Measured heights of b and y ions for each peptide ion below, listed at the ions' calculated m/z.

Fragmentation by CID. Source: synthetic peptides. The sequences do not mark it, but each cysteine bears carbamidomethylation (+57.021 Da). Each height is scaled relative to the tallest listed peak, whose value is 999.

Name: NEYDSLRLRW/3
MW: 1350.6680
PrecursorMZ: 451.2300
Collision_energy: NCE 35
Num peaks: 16
181.103 11 y2 2+
205.097 14 y1
244.093 81 b2
315.695 11 y4 2+
361.198 3 y2
372.237 21 y5 2+
407.156 21 b3
415.753 70 y6 2+
439.704 783 b7 2+
473.267 215 y7 2+
474.282 22 y3
522.183 5 b4
554.799 999 y8 2+
574.296 13 b9 2+
609.215 1 b5
619.320 61 y9 2+

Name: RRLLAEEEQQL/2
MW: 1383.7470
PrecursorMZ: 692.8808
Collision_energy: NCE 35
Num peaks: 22
260.160 64 y2
313.210 71 b2
370.232 347 b6 2+
388.219 54 y3
426.294 78 b3
434.754 490 b7 2+
499.275 999 b8 2+
517.262 57 y4
539.378 37 b4
563.304 638 b9 2+
610.415 301 b5
614.830 59 y10 2+
646.304 96 y5
739.457 510 b6
775.347 23 y6
846.384 13 y7
868.500 212 b7
959.468 35 y8
997.543 174 b8
1072.552 22 y9
1125.601 39 b9
1228.653 73 y10

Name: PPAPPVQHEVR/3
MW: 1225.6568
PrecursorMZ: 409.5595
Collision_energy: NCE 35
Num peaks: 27
175.119 35 y1
195.113 35 b2
202.119 1 y3 2+
266.150 92 b3
270.648 168 y4 2+
274.187 237 y2
334.677 23 y5 2+
363.203 227 b4
384.212 4 y6 2+
403.230 150 y3
412.724 11 b8 2+
432.738 50 y7 2+
460.255 12 b5
477.246 237 b9 2+
481.264 999 y8 2+
516.783 228 y9 2+
526.780 19 b10 2+
540.289 391 y4
559.324 224 b6
565.309 377 y10 2+
668.347 109 y5
687.382 97 b7
767.416 7 y6
824.441 2 b8
864.469 39 y7
961.521 24 y8
1032.558 1 y9

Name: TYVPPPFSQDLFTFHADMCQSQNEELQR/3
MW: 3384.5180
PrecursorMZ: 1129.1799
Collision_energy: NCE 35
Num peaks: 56
364.187 19 b3
416.262 6 y3
458.728 3 y7 2+
461.239 6 b4
502.244 1 y8 2+
545.304 13 y4
558.292 4 b5
566.273 2 y9 2+
646.288 4 y10 2+
655.345 5 b6
674.347 6 y5
711.809 1 y11 2+
769.322 24 y12 2+
788.390 20 y6
802.413 11 b7
804.841 4 y13 2+
873.370 25 y14 2+
889.433 7 b15 2+
889.445 7 b8
916.448 10 y7
946.904 23 y15 2+
982.465 12 b17 2+
997.428 24 y16 2+
1003.480 12 y8
1017.504 9 b9
1047.985 8 b18 2+
1131.539 2 y9
1132.531 1 b10
1185.018 8 y19 2+
1192.030 8 b20 2+
1235.546 8 b21 2+
1245.615 10 b11
1291.570 13 y10
1292.563 34 y21 2+
1299.575 15 b22 2+
1356.597 9 b23 2+
1366.097 9 y22 2+
1392.683 9 b12
1414.624 75 y23 2+
1422.610 28 y11
1463.150 202 y24 2+
1485.639 6 b25 2+
1493.731 3 b13
1511.677 999 y25 2+
1537.637 14 y12
1542.181 6 b26 2+
1561.211 54 y26 2+
1606.210 6 b27 2+
1608.674 12 y13
1640.800 2 b14
1642.742 1 y27 2+
1745.733 2 y14
1777.858 1 b15
1848.896 1 b16
1892.801 1 y15
1993.849 1 y16

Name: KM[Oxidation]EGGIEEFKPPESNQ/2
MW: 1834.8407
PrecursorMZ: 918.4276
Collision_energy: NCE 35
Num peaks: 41
261.119 2 y2
276.138 7 b2
348.151 6 y3
405.180 16 b3
445.700 3 b8 2+
462.202 6 b4
477.194 6 y4
519.223 6 b5
519.234 6 b9 2+
538.256 5 y9 2+
574.247 58 y5
583.282 3 b10 2+
631.808 1 b11 2+
632.307 45 b6
659.320 10 y11 2+
671.299 999 y6
680.334 16 b12 2+
716.341 38 y13 2+
744.856 42 b13 2+
761.350 63 b7
780.862 21 y14 2+
788.372 45 b14 2+
799.394 157 y7
845.393 807 b15 2+
854.380 171 y15 2+
890.392 94 b8
946.463 102 y8
1037.461 125 b9
1075.505 97 y9
1165.556 495 b10
1204.548 93 y10
1262.609 24 b11
1317.632 13 y11
1359.661 3 b12
1374.654 16 y12
1431.675 62 y13
1488.704 13 b13
1560.718 39 y14
1575.736 7 b14
1689.779 11 b15
1707.753 10 y15

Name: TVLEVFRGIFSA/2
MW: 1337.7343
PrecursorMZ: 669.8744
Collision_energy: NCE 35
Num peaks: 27
201.123 22 b2
314.207 39 b3
324.155 357 y3
399.219 9 y7 2+
423.248 1 b7 2+
437.239 6 y4
443.250 63 b4
451.758 6 b8 2+
494.261 189 y5
508.300 79 b9 2+
513.274 24 y9 2+
542.318 90 b5
569.816 288 y10 2+
581.835 291 b10 2+
619.351 11 y11 2+
625.351 510 b11 2+
650.362 103 y6
689.387 31 b6
797.430 248 y7
845.488 288 b7
896.499 129 y8
902.509 31 b8
1015.594 999 b9
1025.542 144 y9
1138.625 144 y10
1162.662 276 b10
1249.694 1 b11

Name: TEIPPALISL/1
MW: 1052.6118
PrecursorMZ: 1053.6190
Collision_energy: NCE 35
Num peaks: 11
332.218 1 y3
344.182 1 b3
441.234 4 b4
516.339 1 y5
609.324 46 b6
613.392 16 y6
710.445 999 y7
722.408 237 b7
823.529 167 y8
835.492 574 b8
922.524 208 b9

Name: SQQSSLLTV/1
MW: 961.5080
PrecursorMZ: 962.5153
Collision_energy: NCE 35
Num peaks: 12
332.218 1 y3
344.156 37 b3
431.188 31 b4
445.302 14 y4
518.221 30 b5
532.334 19 y5
619.366 34 y6
631.305 317 b6
744.389 999 b7
747.425 96 y7
845.436 955 b8
875.483 1 y8

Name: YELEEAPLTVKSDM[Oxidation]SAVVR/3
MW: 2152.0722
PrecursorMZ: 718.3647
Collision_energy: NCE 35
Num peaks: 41
266.166 18 y5 2+
274.187 4 y2
293.113 180 b2
373.256 8 y3
397.197 1 y7 2+
406.197 51 b3
440.713 2 y8 2+
444.293 5 y4
504.761 31 y9 2+
531.325 8 y5
535.240 54 b4
554.295 16 y10 2+
604.819 22 y11 2+
637.337 2 b11 2+
661.361 10 y12 2+
664.282 40 b5
678.360 17 y6
680.853 11 b12 2+
709.887 291 y13 2+
735.320 32 b6
738.367 3 b13 2+
745.406 220 y14 2+
793.387 6 y7
809.927 340 y15 2+
811.885 13 b14 2+
832.372 3 b7
880.419 15 y8
890.919 4 b16 2+
930.990 999 y17 2+
940.453 1 b17 2+
945.456 8 b8
989.988 6 b18 2+
1008.514 5 y9
1046.504 6 b9
1107.583 2 y10
1145.573 6 b10
1208.630 1 y11
1273.667 2 b11
1321.714 1 y12
1489.804 1 y14
1622.762 1 b14

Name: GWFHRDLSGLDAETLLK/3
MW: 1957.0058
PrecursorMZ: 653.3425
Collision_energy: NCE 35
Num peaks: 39
187.144 7 y3 2+
244.108 188 b2
260.197 65 y2
302.189 8 y5 2+
342.672 44 b5 2+
373.281 55 y3
391.176 50 b3
395.221 7 y7 2+
400.185 129 b6 2+
456.727 191 b7 2+
474.329 129 y4
480.274 32 y9 2+
500.243 253 b8 2+
528.754 258 b9 2+
580.332 44 y11 2+
585.296 449 b10 2+
603.371 115 y5
637.846 10 y12 2+
642.810 350 b11 2+
674.408 210 y6
678.328 101 b12 2+
684.336 129 b5
715.896 252 y13 2+
784.426 802 y14 2+
789.435 578 y7
793.373 119 b14 2+
799.363 61 b6
849.915 238 b15 2+
857.960 999 y15 2+
902.519 79 y8
906.457 146 b16 2+
912.448 43 b7
959.541 209 y9
999.480 28 b8
1046.573 216 y10
1056.501 30 b9
1159.657 75 y11
1169.585 4 b10
1274.684 12 y12